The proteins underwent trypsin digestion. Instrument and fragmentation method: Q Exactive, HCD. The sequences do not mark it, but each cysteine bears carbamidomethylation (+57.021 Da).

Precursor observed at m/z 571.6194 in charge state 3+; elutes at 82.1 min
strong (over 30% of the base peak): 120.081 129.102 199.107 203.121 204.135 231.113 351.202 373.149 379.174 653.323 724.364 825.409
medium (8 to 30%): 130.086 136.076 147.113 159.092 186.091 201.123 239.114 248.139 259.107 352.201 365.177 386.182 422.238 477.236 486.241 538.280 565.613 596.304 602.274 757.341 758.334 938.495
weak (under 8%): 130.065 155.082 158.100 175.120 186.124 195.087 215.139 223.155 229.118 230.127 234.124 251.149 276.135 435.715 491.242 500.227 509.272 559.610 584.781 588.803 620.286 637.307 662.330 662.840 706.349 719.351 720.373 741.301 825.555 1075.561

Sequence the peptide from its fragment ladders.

From precursor m/z 571.6194 and charge 3+, the neutral mass comes to 1711.836 Da.

With water plus a proton (19.018) as the starting point, the y ladder from the C-terminus reads:
y1 147.113: +128.095 = K
y2 204.135: +57.022 = G
y3 351.202: +147.067 = F
y4 422.238: +71.036 = A
y5 509.272: +87.034 = S
y6 596.304: +87.032 = S
y7 653.323: +57.019 = G
y8 724.364: +71.041 = A
y9 825.409: +101.045 = T
y10 938.495: +113.086 = L/I
y11 1075.561: +137.066 = H
What is left from the last y ion to MH+: 637.28 = an unread stretch

So far the sequence reads (637.28 Da)HLTAGSSAFGK, with masses in place of the unread parts. Leu and Ile weigh the same, so both are written L.

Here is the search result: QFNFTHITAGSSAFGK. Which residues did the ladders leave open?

637.28: QFNFT, 637.286 by calculation
The peptide's calculated mass is 1711.832 Da.

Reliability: very high
Peak identities: y1 = 147.113 | y2 = 204.135 | y3 = 351.202 | y4 = 422.238 | y5 = 509.272 | y6 = 596.304 | y7 = 653.323 | y8 = 724.364 | y9 = 825.409 | y10 = 938.495 | y11 = 1075.561 | y11²⁺ = 538.280 | y12²⁺ = 588.803 | y13²⁺ = 662.330 | y14²⁺ = 719.351 | b2 = 276.135 | y1-H2O = 129.102 | y1-NH3 = 130.086 | y2-H2O = 186.124 | y8-H2O = 706.349 | b2-NH3 = 259.107 | b3-NH3 = 373.149 | b5-H2O = 620.286 | b6-H2O = 757.341 | b6-NH3 = 758.334 | b6-H2O²⁺ = 379.174 | b7-H2O²⁺ = 435.715 | b8-H2O²⁺ = 486.241 | b12-H2O²⁺ = 637.307 | a2 = 248.139 | parent-H2O³⁺ = 565.613 | internal IT = 215.139 | internal HI-CO = 223.155 | internal TH = 239.114 | internal HI = 251.149 | internal THI = 352.201 | internal FTH = 386.182 | internal NFTH = 500.227 | imm F = 120.081